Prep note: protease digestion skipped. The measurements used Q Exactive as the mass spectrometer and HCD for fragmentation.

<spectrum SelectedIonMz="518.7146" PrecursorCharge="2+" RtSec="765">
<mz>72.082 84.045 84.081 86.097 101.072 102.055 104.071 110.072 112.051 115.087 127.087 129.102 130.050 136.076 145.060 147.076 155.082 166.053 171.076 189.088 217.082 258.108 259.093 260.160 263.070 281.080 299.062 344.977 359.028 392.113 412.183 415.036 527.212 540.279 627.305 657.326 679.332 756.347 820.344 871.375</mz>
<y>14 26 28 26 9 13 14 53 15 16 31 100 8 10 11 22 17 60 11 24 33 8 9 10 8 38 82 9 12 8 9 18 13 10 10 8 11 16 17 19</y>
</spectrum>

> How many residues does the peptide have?
The peptide has 9 residues.

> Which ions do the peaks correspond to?
y1+ 166.053, y2+ 281.080, y7+ 820.344, b2+ 217.082, b6+ 627.305, b7+ 756.347, b8+ 871.375, y2-H2O+ 263.070, y3-H2O+ 392.113, a2+ 189.088, internal PNAE 412.183, imm E-H2O 84.045, imm K-NH3 84.081, imm E 102.055

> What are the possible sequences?
SEKPNAEDM(ox), 99%

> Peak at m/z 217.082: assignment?
The peak at m/z 217.082 belongs to b2+, i.e. the first 2 residues (SE), charge 1+.

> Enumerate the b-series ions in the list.
b2, b6, b7 and b8.

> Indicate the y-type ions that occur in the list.
y1, y2 and y7.

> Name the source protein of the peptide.
Protein arginine N-methyltransferase 1 (PRMT1, Q99873), residues 39 to 47.